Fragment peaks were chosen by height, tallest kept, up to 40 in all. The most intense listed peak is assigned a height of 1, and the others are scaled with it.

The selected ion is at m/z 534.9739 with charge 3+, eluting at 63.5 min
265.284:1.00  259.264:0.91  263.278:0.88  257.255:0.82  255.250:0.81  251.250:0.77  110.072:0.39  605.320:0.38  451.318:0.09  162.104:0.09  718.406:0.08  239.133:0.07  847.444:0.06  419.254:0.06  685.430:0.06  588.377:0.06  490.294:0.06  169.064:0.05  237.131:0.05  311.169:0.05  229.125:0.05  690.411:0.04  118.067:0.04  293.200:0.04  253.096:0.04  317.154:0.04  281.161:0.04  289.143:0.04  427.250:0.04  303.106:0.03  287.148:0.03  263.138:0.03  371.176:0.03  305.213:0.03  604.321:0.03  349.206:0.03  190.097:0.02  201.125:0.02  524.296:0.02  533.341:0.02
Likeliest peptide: [TMTpro]-NADIEAPHK[TMTpro]
Confidence in the match: firm, 99%
Close rivals: none found
Mods: a TMTpro tag on the N-terminus and a TMTpro tag on K9 | Molecular formula: C58[13C]14H117N15[15N]4O21 | Theoretical neutral mass: 1601.9023 Da | Precursor mass error: -1.5 ppm | Bonds covered: 8 of 8
Ion assignments:
265.284:1.00 [unknown]  259.264:0.91 [unknown]  263.278:0.88 [unknown]  257.255:0.82 [unknown]  255.250:0.81 [unknown]  251.250:0.77 [unknown]  110.072:0.39 [imm(H)]  605.320:0.38 [b3]  451.318:0.09 [y1]  162.104:0.09 [unknown]  718.406:0.08 [b4]  239.133:0.07 [unknown]  847.444:0.06 [b5]  419.254:0.06 [b1]  685.430:0.06 [y3]  588.377:0.06 [y2]  490.294:0.06 [b2]  169.064:0.05 [unknown]  237.131:0.05 [unknown]  311.169:0.05 [unknown]  229.125:0.05 [unknown]  690.411:0.04 [a4]  118.067:0.04 [unknown]  293.200:0.04 [unknown]  253.096:0.04 [unknown]  317.154:0.04 [unknown]  281.161:0.04 [unknown]  289.143:0.04 [unknown]  427.250:0.04 [unknown]  303.106:0.03 [unknown]  287.148:0.03 [unknown]  263.138:0.03 [unknown]  371.176:0.03 [unknown]  305.213:0.03 [whole tag]  604.321:0.03 [unknown]  349.206:0.03 [unknown]  190.097:0.02 [unknown]  201.125:0.02 [unknown]  524.296:0.02 [unknown]  533.341:0.02 [unknown]

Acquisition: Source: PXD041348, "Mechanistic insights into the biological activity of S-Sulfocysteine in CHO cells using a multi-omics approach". This one is from Cricetulus griseus. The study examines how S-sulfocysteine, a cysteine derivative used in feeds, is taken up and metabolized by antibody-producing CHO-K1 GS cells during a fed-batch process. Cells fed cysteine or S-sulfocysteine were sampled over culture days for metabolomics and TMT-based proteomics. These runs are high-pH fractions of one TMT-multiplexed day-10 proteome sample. Experimental condition: run type: fraction series; strain: CHO-K1 GS; material: cells; extract: tryptic peptides, high pH reversed-phase fraction; fraction: fraction 2. Protein digestion was performed with trypsin. Mass spectrometer: timsTOF Pro.